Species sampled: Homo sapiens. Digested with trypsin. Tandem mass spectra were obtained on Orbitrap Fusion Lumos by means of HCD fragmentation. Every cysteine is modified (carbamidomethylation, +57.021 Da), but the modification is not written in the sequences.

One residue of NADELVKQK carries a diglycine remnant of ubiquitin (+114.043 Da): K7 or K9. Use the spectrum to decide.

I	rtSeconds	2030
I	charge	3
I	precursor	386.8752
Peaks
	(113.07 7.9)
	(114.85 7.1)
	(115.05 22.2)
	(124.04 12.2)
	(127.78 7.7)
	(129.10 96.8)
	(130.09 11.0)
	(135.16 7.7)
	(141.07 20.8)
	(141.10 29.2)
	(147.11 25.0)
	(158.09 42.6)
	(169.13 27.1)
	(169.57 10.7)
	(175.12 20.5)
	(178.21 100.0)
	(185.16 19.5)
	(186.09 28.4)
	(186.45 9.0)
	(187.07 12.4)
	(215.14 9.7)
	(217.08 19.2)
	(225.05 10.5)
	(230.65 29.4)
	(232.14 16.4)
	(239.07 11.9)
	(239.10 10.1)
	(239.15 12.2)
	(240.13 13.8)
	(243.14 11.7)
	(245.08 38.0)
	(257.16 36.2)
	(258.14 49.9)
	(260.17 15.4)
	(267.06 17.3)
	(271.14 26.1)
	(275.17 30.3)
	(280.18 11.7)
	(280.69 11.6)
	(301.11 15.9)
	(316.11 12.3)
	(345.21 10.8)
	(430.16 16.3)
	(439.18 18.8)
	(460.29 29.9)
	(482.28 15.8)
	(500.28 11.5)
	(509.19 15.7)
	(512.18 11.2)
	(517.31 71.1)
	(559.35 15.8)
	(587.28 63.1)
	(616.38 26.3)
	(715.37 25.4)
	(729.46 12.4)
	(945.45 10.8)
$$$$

The peptide is NADELVK[GG]QK; the site is K7. Ion(s) y1 at 147.11 and y2 at 275.17: match for K7, no match for K9.

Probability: 99%
Peak annotations:
y1-H2O: 129.10
y1-NH3: 130.09
y1: 147.11
a2: 158.09
b2: 186.09
y2-H2O: 257.16
y2-NH3: 258.14
y2: 275.17
b3: 301.11
ADE internal: 316.11
b4: 430.16
y3-NH3: 500.28
y3: 517.31
y4: 616.38
y5: 729.46